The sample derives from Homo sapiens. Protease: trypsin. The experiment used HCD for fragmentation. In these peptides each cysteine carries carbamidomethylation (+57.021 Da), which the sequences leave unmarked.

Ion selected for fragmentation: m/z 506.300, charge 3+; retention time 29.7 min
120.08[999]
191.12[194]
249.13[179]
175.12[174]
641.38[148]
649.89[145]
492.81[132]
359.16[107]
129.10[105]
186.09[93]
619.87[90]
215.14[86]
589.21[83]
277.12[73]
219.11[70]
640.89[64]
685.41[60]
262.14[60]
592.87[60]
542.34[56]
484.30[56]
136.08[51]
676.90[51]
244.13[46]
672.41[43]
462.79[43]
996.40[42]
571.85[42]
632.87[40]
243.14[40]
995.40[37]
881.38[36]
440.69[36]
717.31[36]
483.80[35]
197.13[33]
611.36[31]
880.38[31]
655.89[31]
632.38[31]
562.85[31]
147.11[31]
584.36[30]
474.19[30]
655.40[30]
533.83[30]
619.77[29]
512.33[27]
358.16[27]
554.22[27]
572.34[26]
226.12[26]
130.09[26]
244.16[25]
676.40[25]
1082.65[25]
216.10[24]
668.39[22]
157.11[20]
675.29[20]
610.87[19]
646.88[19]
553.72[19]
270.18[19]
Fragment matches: 120.08 = immonium F, 191.12 = a2, 175.12 = y1, 641.38 = y11-NH3++, 649.89 = y11++, 492.81 = y8++, 219.11 = b2, 640.89 = y11-H2O++, 685.41 = y12++, 592.87 = y10++, 542.34 = y9++, 484.30 = y8-NH3++, 676.90 = y12-NH3++, 483.80 = y8-H2O++, 584.36 = y10-NH3++, 533.83 = y9-NH3++, 244.16 = y3++, 676.40 = y12-H2O++, 216.10 = internal NT, 157.11 = y1-H2O, 270.18 = internal VGL
Shortlist:
- FANTVGLVVERRR - very strong, 99%
PTMs: none
Molecular formula: C66H113N23O18
Calculated monoisotopic mass: 1515.8634 Da
Share of listed intensity explained: 55%
Cleavages seen: 7 of 12
Protein: 3-hydroxyanthranilate 3,4-dioxygenase (HAAO, P46952)
Residues: 96-108
Organism: Homo sapiens
Measured neutral mass: 1515.878 Da
Order not fixed by the main ion series: G6-E10